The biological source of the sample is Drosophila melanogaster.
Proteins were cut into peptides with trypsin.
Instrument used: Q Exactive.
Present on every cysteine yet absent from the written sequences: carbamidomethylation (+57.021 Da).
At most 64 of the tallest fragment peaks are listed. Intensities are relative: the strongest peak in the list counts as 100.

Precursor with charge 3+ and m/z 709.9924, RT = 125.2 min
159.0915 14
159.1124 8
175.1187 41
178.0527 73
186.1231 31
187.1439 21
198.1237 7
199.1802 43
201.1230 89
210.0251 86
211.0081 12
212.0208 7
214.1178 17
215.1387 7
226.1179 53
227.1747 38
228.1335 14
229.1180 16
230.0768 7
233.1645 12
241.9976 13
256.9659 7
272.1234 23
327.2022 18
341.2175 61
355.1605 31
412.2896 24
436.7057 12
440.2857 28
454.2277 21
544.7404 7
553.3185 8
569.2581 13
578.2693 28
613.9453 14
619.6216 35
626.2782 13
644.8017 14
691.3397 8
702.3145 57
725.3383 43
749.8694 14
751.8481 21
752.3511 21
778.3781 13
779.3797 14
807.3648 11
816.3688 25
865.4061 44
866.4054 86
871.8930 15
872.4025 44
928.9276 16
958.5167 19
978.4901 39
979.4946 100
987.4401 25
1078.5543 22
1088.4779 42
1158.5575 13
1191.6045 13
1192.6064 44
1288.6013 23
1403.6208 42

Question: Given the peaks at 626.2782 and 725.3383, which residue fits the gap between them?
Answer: The residue mass of valine (V) is 99.0684, which matches the gap of 99.0601.

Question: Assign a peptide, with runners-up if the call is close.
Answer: VGDPQEVN(+0.98)SITDFFCKDR - almost certain

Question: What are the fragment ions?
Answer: 175.1187 -> y1, 272.1234 -> b3, 355.1605 -> internal PQE, 436.7057 -> y6^2+, 454.2277 -> internal PQEV, 544.7404 -> y8^2+, 569.2581 -> internal PQEVN(+0.98), 578.2693 -> y4, 619.6216 -> y15^3+, 626.2782 -> b6, 644.8017 -> y10^2+, 702.3145 -> y11^2+, 725.3383 -> b7, 751.8481 -> y12^2+, 752.3511 -> y12^2+ isotope, 807.3648 -> y13-H2O^2+, 816.3688 -> y13^2+, 871.8930 -> y14-NH3^2+, 872.4025 -> y6, 928.9276 -> y15^2+, 987.4401 -> y7, 1088.4779 -> y8, 1288.6013 -> y10, 1403.6208 -> b13